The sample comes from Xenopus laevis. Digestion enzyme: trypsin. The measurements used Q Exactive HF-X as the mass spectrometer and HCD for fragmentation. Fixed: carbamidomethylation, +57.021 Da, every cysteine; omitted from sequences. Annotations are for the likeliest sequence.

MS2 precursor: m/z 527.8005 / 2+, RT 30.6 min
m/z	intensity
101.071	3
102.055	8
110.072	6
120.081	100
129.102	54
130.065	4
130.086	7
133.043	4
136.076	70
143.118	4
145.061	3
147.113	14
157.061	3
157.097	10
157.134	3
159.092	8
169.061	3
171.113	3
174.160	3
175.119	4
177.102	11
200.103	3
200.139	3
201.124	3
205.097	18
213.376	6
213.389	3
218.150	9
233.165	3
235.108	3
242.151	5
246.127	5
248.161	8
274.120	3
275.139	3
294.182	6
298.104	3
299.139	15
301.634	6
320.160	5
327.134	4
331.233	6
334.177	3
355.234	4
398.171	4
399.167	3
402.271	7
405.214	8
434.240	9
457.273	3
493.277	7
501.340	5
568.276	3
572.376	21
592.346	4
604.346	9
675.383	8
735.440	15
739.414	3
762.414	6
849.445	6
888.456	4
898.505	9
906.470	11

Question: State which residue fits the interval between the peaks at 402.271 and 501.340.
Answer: The step is 99.069; valine (V) has residue mass 99.068 and matches it.

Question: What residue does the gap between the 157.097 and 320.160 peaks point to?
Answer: With a residue mass of 163.063, tyrosine (Y) matches the gap of 163.063.

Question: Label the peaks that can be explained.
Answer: y1 +K = 147.11, y2 +A = 218.15, y3 +I = 331.23, y4 +A = 402.27, y5 +V = 501.34, y6 +A = 572.38, y7 +Y = 735.44, y8 +Y = 898.51, b2 +GV = 157.10, b3 +Y = 320.16, y1-NH3 = 130.09, y2-H2O = 200.14, y2-NH3 = 201.12, a2 = 129.10, internal AVA = 242.15, internal YAV = 334.18, internal AVAI = 355.23, internal YYA = 398.17, internal YAVA = 405.21, Imm-Y = 136.08

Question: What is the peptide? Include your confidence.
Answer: GVYYAVAIAK
Conf.: very high, 99%
Likely co-fragmented peptide: FGSSAGLWTK/2 at m/z 527.27, with b2 = 205.10, y2 = 248.16, y3 = 434.24, y5 = 604.35, y6 = 675.38, y7 = 762.41, y8 = 849.45, y9 = 906.47